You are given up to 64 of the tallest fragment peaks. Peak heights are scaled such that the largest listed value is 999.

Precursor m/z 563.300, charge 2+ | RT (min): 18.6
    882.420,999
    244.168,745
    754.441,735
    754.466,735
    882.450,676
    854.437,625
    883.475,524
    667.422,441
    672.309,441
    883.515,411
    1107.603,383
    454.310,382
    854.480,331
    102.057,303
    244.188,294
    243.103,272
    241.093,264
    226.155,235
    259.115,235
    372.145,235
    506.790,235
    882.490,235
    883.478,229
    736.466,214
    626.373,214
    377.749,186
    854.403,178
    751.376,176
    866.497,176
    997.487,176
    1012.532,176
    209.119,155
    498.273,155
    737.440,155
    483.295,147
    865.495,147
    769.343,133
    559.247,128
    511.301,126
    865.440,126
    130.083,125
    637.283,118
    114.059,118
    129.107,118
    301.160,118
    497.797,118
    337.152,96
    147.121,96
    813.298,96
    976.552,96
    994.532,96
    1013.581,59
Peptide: [Acetyl]-AEESGRPLPK
Chance of being right: 0.99
Elemental formula: C48H80N14O17
Theoretical neutral mass: 1124.5826 Da
Bonds covered: 7 of 9
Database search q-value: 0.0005
Precursor neutral mass: 1124.585 Da
Residues the ladder does not order: G5-R6, P9-K10
Identified fragments:
immonium E 102.057
b(1) 114.059
y(1)-H2O 129.107
y(1)-NH3 130.083
y(2)-H2O 226.155
b(2) 243.103
y(2) 244.168
b(3) 372.145
y(7)^2 377.749
y(4) 454.310
y(9)-NH3^2 498.273
y(9)^2 506.790
y(6) 667.422
b(6) 672.309
y(7)-H2O 736.466
y(7)-NH3 737.440
b(7)-H2O 751.376
y(7) 754.466
b(7) 769.343
a(8) 854.437
b(8)-NH3 865.440
y(8)-H2O 865.495
y(8)-NH3 866.497
b(8) 882.420
y(8) 883.515
y(9)-H2O 994.532
y(9) 1012.532

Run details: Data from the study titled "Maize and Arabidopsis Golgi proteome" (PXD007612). Organisms in this study: Arabidopsis thaliana and Zea mays. Protein cleavage by trypsin. MS/MS acquired on TripleTOF 5600.